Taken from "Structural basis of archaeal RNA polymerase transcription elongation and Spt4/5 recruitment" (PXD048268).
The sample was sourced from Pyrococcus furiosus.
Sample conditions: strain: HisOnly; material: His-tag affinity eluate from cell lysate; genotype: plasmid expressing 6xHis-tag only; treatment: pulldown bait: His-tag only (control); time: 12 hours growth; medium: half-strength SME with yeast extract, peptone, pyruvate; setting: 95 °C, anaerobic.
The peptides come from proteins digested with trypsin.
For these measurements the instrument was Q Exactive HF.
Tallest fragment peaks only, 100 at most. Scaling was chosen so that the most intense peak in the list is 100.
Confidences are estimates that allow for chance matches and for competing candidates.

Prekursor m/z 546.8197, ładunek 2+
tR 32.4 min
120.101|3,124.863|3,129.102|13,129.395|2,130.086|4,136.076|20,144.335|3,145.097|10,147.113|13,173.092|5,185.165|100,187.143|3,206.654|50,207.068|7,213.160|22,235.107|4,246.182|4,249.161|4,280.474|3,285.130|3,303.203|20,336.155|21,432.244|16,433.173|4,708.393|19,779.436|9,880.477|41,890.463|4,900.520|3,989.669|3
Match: VITAYIEGVK
Estimated confidence: 99%
Lower-ranked matches: none in contention
Modified residues: none; Molecular formula: C51H85N11O15; Bonds covered: 7 of 9; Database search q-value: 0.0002; From protein: acetate--CoA ligase (ADP-forming) (PFDSM3638_01105, A0A5C0XNE9); Precursor neutral mass: 1091.625 Da; Order taken from the database: V1-I2, Y5-I6
Peak assignments:
  129.10 y1-H2O
  130.09 y1-NH3
  136.08 Y immonium
  145.10 TA-CO internal
  147.11 y1
  173.09 TA internal
  185.17 a2
  213.16 b2
  235.11 AY internal
  246.18 y2
  303.20 y3
  336.16 TAY internal
  432.24 y4
  708.39 y6
  779.44 y7
  880.48 y8